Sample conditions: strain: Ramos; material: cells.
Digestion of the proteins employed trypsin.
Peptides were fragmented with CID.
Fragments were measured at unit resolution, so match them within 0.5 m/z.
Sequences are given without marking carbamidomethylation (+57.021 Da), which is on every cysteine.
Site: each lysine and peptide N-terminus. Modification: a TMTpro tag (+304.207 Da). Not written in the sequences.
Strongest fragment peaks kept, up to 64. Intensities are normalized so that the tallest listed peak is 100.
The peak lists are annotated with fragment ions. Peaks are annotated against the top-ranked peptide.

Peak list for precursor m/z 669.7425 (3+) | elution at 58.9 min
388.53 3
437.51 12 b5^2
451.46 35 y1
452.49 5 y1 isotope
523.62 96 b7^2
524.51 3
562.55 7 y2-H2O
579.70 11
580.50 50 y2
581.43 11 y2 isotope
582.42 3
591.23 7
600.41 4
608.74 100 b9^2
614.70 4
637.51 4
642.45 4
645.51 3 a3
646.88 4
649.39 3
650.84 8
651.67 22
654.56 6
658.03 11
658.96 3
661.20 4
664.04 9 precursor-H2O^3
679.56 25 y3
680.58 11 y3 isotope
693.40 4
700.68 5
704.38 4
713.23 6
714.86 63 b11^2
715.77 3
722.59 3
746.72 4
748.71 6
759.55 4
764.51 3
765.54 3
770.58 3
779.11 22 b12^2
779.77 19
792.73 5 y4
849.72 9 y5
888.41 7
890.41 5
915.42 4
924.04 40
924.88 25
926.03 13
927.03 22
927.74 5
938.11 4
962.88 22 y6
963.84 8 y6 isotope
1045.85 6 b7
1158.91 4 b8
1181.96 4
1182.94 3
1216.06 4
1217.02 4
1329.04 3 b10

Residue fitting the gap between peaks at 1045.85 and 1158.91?
For a gap of 113.06, the match is leucine or isoleucine (L/I), with residue mass 113.08.

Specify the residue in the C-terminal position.
K = lysine.

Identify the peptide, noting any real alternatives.
RVIAEGDLGIVEK, 99%

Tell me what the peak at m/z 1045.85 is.
m/z 1045.85, ion b7, the first 7 residues (RVIAEGD), charge 1+.

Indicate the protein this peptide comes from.
3'(2'),5'-bisphosphate nucleotidase 1 (BPNT1, O95861), residues 28 to 40.

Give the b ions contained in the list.
b5, b7, b8, b9, b10, b11 and b12.